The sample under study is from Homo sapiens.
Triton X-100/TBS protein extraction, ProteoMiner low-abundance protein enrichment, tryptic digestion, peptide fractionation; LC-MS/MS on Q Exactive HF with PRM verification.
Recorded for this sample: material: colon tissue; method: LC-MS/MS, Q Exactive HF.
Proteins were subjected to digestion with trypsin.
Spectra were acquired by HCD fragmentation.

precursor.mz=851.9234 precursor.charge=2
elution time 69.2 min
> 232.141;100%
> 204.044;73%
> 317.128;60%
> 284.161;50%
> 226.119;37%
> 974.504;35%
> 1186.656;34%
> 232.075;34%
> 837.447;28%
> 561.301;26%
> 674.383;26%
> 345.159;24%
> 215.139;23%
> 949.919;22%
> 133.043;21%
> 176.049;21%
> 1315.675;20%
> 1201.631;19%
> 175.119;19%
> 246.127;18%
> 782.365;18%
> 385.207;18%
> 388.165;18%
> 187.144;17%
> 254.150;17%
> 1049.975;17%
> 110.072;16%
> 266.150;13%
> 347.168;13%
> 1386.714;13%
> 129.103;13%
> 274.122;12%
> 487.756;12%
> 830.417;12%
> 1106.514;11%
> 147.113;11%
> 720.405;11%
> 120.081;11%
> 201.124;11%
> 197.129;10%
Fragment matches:
- y2, 232.141
- b1, 204.044
- b2, 317.128
- y8, 974.504
- y7, 837.447
- y5, 561.301
- y6, 674.383
- int(IT), 215.139
- imm(C(cam)), 133.043
- a1, 176.049
- y12, 1315.675
- y11, 1201.631
- y1, 175.119
- b3, 388.165
- int(IT-CO), 187.144
- imm(H), 110.072
- y3, 347.168
- y13, 1386.714
- y8²⁺, 487.756
- int(IT-H2O), 197.129
Putative peptide: [+43.0058]-C[+57.0215]LANGGIHYITLDGR
Posterior probability: 99%
Chemical formula: C72H115N23O23S; Mass error: +3.8 ppm; Source protein: IgGFc-binding protein (FCGBP, Q9Y6R7); Residues: 4856-4870; Order taken from the database: G5-I7, T11-L12